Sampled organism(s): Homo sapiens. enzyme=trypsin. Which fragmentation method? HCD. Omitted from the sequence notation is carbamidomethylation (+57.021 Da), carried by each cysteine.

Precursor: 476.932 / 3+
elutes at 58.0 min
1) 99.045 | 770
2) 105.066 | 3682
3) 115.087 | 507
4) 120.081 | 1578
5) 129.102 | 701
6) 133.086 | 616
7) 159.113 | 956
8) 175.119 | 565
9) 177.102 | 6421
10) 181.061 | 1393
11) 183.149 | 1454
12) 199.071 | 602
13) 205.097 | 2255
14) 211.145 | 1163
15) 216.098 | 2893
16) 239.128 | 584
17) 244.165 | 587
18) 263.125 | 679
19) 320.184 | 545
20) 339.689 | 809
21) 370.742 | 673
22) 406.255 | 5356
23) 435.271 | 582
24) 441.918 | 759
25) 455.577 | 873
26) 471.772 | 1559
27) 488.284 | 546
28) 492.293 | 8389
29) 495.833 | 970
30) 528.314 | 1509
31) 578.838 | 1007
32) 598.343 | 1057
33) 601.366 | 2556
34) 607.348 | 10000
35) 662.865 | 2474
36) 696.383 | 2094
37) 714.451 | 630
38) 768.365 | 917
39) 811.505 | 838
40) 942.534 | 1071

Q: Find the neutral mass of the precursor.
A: The expression (m/z − 1.00728) × 3 evaluates to 1427.774 Da.

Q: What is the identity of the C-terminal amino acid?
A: Lysine, written K.

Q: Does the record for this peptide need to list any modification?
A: None.

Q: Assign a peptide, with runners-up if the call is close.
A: SQGTLSDLLRNPK [99%]

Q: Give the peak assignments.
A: y1-H2O (129.102), b2-NH3 (199.071), b2 (216.098), y2 (244.165), y6(2+) (370.742), y8(2+) (471.772), y9(2+) (528.314), y10(2+) (578.838), y11-H2O(2+) (598.343), y11(2+) (607.348), y12-NH3(2+) (662.865), y8 (942.534)

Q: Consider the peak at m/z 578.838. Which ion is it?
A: Assignment for m/z 578.838: y10(2+), i.e. the last 10 residues (TLSDLLRNPK), charge 2+.

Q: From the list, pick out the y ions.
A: y2, y6, y8, y9, y10 and y11.

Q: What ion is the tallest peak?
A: What appears at m/z 607.348 is y11(2+), namely the last 11 residues (GTLSDLLRNPK), charge 2+.